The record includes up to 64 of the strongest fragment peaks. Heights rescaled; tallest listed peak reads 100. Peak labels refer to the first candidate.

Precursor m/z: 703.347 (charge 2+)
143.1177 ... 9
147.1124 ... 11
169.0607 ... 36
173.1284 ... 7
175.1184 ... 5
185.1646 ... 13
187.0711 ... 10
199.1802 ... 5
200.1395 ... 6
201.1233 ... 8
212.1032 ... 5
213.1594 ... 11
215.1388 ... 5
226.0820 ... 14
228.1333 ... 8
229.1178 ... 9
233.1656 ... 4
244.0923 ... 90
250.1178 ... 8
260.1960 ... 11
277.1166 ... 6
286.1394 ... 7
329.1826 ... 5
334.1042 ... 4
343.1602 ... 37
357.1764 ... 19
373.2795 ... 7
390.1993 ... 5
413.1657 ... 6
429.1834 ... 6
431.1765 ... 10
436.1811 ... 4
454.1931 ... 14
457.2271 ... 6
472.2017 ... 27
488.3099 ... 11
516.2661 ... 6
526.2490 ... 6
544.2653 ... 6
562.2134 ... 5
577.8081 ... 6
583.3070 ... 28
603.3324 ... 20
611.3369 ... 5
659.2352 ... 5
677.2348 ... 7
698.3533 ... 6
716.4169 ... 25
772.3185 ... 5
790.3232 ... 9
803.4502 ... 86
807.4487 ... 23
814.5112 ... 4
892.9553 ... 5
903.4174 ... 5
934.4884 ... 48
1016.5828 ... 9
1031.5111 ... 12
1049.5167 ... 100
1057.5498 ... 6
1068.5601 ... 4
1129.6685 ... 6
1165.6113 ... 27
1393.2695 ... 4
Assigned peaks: 147.1124 -> y_1+, 169.0607 -> b_2-H2O+, 173.1284 -> int SL-CO, 187.0711 -> b_2+, 201.1233 -> int SL, 226.0820 -> b_3-H2O+, 228.1333 -> int GGL, 229.1178 -> int LD, 244.0923 -> b_3+, 260.1960 -> y_2+, 286.1394 -> int GLD, 329.1826 -> a_4+, 334.1042 -> int DMS, 343.1602 -> int GGLD, 357.1764 -> b_4+, 373.2795 -> y_3+, 431.1765 -> int SLDD, 454.1931 -> b_5-H2O+, 457.2271 -> int LDDI, 472.2017 -> b_5+, 488.3099 -> y_4+, 603.3324 -> y_5+, 716.4169 -> y_6+, 803.4502 -> y_7+, 934.4884 -> y_8+, 1031.5111 -> y_9-H2O+, 1049.5167 -> y_9+
Matches:
1) (ac)-SGGLDMSLDDIIK - 0.99
Modifications: acetylation on the N-terminus
Chemical formula: C59H100N14O23S
Bond coverage: 11 of 12
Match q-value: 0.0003

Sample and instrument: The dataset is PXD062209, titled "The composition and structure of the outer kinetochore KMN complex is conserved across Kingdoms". Source species: Arabidopsis thaliana. Conditions of this sample: material: cell suspension culture; extract: GSrhino affinity purification, on-bead digest. The peptides come from proteins digested with trypsin. MS used: Q Exactive.